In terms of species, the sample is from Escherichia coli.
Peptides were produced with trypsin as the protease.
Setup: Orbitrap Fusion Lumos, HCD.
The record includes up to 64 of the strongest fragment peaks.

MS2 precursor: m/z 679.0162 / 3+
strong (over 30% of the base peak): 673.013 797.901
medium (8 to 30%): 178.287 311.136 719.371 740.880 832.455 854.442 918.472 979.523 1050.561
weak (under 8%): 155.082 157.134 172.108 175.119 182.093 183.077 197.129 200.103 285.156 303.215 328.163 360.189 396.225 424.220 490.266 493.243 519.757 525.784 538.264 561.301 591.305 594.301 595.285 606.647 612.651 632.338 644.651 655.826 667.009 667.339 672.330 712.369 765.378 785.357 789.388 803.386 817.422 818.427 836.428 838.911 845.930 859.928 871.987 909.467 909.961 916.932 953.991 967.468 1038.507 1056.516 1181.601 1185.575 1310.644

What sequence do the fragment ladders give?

Precursor record: m/z 679.0162 | charge 3+ | neutral mass 2034.027 Da.

y ladder as read from the C-terminus, with water plus a proton (19.018) as the base:
y1 175.119: +156.101 = R
y2 303.215: +128.096 = K
y4 561.301: +258.086 = possibly E + E
y5 632.338: +71.037 = A
y6 719.371: +87.033 = S
y7 832.455: +113.084 = L/I
y8 979.523: +147.068 = F
y9 1050.561: +71.038 = A
y10 1181.601: +131.040 = M
y11 1310.644: +129.043 = E
Delta mass, final y ion to intact peptide (MH+): 724.39 = an unread stretch

The b-ion series, read from the N-terminus, with a start of 1.007 (one proton):
b2 200.103: +199.096 = a gap that could be A + Q
b3 328.163: +128.060 = Q
b? 854.442: +526.279 = an unread stretch
b? 1056.516: +202.074 = a gap that could be A + M, or D + S

Between the cleavages of b 328.163 and y 1310.644, by the precursor mass: 397.23 = an unread stretch

Combined: <gap 199.096>Q<gap 397.23>EMAFLSA<gap 258.086>KR. These steps give only the mass of each gap. L stands for leucine or isoleucine, which have the same mass.

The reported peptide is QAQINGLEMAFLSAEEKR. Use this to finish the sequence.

199.096: QA, 199.096 by calculation
397.23: INGL, 397.233 by calculation
258.086: EE, 258.085 by calculation
Whole peptide: calculated 2034.020 Da, measured 2034.027.

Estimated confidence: 0.99
Peak labels: 175.119 y1 | 303.215 y2 | 561.301 y4 | 632.338 y5 | 719.371 y6 | 360.189 y6^2 | 832.455 y7 | 979.523 y8 | 490.266 y8^2 | 1050.561 y9 | 525.784 y9^2 | 1181.601 y10 | 591.305 y10^2 | 1310.644 y11 | 655.826 y11^2 | 712.369 y12^2 | 740.880 y13^2 | 797.901 y14^2 | 918.472 y16^2 | 612.651 y16^3 | 953.991 y17^2 | 200.103 b2 | 328.163 b3 | 854.442 b8 | 1056.516 b10 | 789.388 y14-NH3^2 | 845.930 y15-NH3^2 | 909.467 y16-H2O^2 | 909.961 y16-NH3^2 | 182.093 b2-H2O | 183.077 b2-NH3 | 311.136 b3-NH3 | 424.220 b4-NH3 | 538.264 b5-NH3 | 594.301 b6-H2O | 595.285 b6-NH3 | 836.428 b8-H2O | 967.468 b9-H2O | 1038.507 b10-H2O | 1185.575 b11-H2O | 172.108 a2 | 673.013 precursor-H2O^3 | 285.156 internal ING